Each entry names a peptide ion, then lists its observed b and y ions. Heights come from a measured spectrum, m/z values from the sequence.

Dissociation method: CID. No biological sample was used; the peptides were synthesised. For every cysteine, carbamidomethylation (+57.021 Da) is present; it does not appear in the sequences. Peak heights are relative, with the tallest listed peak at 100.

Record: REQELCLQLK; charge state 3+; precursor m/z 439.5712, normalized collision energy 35
130.602 2 y2++
147.113 4 y1
207.608 3 b3++
251.173 4 y4++
260.197 7 y2
272.130 11 b4++
286.151 4 b2
328.672 61 b5++
331.189 26 y5++
388.255 29 y3
408.687 45 b6++
414.210 8 b3
452.252 2 y7++
465.229 9 b7++
501.340 45 y4
516.281 2 y8++
529.258 14 b8++
543.252 78 b4
585.800 29 b9++
656.336 14 b5
661.370 100 y5
774.454 5 y6
816.367 4 b6

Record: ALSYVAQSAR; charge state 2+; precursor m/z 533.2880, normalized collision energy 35
175.119 15 y1
185.128 19 b2
246.156 16 y2
272.160 19 b3
316.180 6 y6++
333.188 48 y3
397.711 5 y7++
435.224 18 b4
441.227 58 y8++
461.247 60 y4
497.769 77 y9++
605.329 29 b6
631.352 66 y6
733.388 39 b7
794.416 34 y7
820.420 18 b8
881.448 100 y8
891.457 8 b9

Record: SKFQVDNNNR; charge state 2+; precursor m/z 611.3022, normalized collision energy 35
175.119 1 y1
216.134 26 b2
289.162 3 y2
363.203 21 b3
403.205 5 y3
491.261 8 b4
503.739 12 y8++
517.248 61 y4
567.786 11 y9++
590.330 20 b5
632.275 80 y5
705.357 30 b6
731.343 64 y6
859.402 67 y7
933.442 3 b8
1006.470 100 y8
1047.485 1 b9

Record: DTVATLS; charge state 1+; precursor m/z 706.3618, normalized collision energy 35
320.182 1 y3
387.187 6 b4
391.219 3 y4
488.235 17 b5
490.287 3 y5
601.319 100 b6

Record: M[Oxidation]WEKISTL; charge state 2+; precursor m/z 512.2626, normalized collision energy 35
233.150 43 y2
320.182 9 y3
334.122 38 b2
396.191 9 b6++
433.266 33 y4
446.715 76 b7++
463.165 42 b3
561.361 40 y5
591.260 16 b4
690.403 100 y6
704.344 45 b5
791.376 54 b6
876.483 11 y7
892.423 51 b7

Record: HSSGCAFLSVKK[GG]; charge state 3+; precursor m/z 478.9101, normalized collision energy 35
185.079 1 b4++
225.098 1 b2
244.663 1 y3++
261.156 10 y1
265.095 3 b5++
288.179 9 y4++
300.613 10 b6++
344.721 16 y5++
374.148 47 b7++
389.251 15 y2
418.255 14 y6++
430.690 40 b8++
453.774 19 y7++
488.319 23 y3
523.740 2 b10++
529.182 8 b5
533.789 2 y8++
562.300 2 y9++
575.351 100 y4
587.787 5 b11++
600.219 52 b6
605.816 3 y10++
649.332 3 y11++
688.435 43 y5
747.288 49 b7
835.504 5 y6
860.372 4 b8
1046.472 2 b10

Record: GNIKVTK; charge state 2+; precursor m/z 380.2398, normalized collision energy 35
147.113 31 y1
172.072 68 b2
238.166 3 y4++
248.160 33 y2
256.663 14 b5++
285.156 19 b3
294.708 18 y5++
307.187 9 b6++
347.229 56 y3
351.729 40 y6++
413.251 9 b4
475.324 100 y4
512.319 29 b5
588.408 80 y5
613.367 53 b6

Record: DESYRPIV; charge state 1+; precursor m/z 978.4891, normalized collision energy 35
328.223 3 y3
332.109 1 b3
484.324 1 y4
647.388 2 y5
651.273 28 b5
734.420 43 y6
861.410 9 b7
863.462 100 y7

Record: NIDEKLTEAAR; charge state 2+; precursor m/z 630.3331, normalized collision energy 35
246.156 10 y2
317.193 27 y3
330.687 1 y6++
357.195 2 b6++
394.735 2 y7++
446.236 35 y4
459.256 7 y8++
472.204 1 b4
507.759 100 b9++
516.770 38 y9++
543.277 4 b10++
547.283 92 y5
573.312 50 y10++
600.299 46 b5
660.367 81 y6
713.383 41 b6
788.462 2 y7
814.430 17 b7
943.473 15 b8
1014.510 8 b9
1032.532 4 y9
1085.547 15 b10

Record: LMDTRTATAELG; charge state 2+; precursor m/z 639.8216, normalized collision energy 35
189.123 3 y2
245.132 2 b2
318.166 3 y3
360.159 4 b3
389.203 3 y4
461.206 1 b4
481.242 2 b9++
490.251 11 y5
517.759 9 y10++
545.763 29 b10++
561.288 2 y6
583.280 2 y11++
602.306 100 b11++
617.308 7 b5
662.336 1 y7
718.355 2 b6
789.392 9 b7
818.437 1 y8
890.440 11 b8
919.484 2 y9
961.477 19 b9
1034.511 9 y10
1090.520 27 b10

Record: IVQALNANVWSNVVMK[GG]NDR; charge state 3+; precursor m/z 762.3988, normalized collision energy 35
323.667 1 y4++
341.218 11 b3
389.187 4 y5++
404.189 5 y3
412.255 9 b4
438.721 5 y6++
488.256 2 y7++
525.340 11 b5
545.277 2 y8++
588.793 5 y9++
639.382 6 b6
646.327 8 y4
681.833 15 y10++
710.420 7 b7
731.367 7 y11++
777.367 12 y5
788.388 11 y12++
824.462 29 b8
876.436 15 y6
880.928 32 y14++
923.531 4 b9
937.471 28 y15++
941.504 3 b16++
972.989 100 y16++
975.504 2 y7
998.525 2 b17++
1037.018 29 y17++
1056.039 2 b18++
1086.553 3 y18++
1089.547 3 y8
1109.610 1 b10
1176.579 3 y9
1196.642 1 b11
1362.658 3 y10